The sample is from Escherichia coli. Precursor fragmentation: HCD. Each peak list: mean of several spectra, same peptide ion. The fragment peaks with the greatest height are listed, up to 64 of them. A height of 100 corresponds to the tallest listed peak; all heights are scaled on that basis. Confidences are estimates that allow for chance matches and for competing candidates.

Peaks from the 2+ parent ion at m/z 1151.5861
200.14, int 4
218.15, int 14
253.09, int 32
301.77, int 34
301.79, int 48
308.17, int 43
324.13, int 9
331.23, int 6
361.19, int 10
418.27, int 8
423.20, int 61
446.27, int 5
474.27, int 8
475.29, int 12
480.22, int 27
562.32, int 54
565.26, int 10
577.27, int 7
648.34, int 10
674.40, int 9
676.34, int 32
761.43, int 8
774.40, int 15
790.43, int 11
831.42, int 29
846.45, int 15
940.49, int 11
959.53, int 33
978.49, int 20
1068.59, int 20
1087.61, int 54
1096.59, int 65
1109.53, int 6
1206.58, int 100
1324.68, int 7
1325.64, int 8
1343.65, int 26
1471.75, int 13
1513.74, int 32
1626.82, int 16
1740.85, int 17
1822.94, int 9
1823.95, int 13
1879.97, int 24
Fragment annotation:
y2 +AK 218.15
y3 +L 331.23
y4 +S 418.27
y5 +G 475.29
y6 +S 562.32
y8 +PD 774.40
y9 +G 831.42
y10 +F 978.49
y11 +M 1109.53
y12 +P 1206.58
y13 +H 1343.65
y15 +GL 1513.74
y16 +L 1626.82
y18 +PV 1822.94
y19 +G 1879.97
y19^2 940.49
b3 +VAH 308.17
b4 +D 423.20
b5 +G 480.22
b6 +P 577.27
b7 +V 676.34
b9 +LG 846.45
b10 +L 959.53
b11 +H 1096.59
b13 +PM 1324.68
b14 +F 1471.75
b17 +GPD 1740.85
y2-H2O 200.14
a7 648.34
a11 1068.59
internal-HD 253.09
internal-AHD 324.13
y18 isotope 1823.95
Ranking:
  VAHDGPVLGLHPMFGPDSGSLAK (0.99)
Modified residues: none
Elemental formula: C103H160N28O30S
Calculated monoisotopic mass: 2301.1576 Da
Share of listed intensity explained: 79%
Backbone bonds with an ion: 18 of 22
Protein: T-protein (tyrA, P07023)
Order not fixed by the main ion series: V1-H3, P16-D17, A22-K23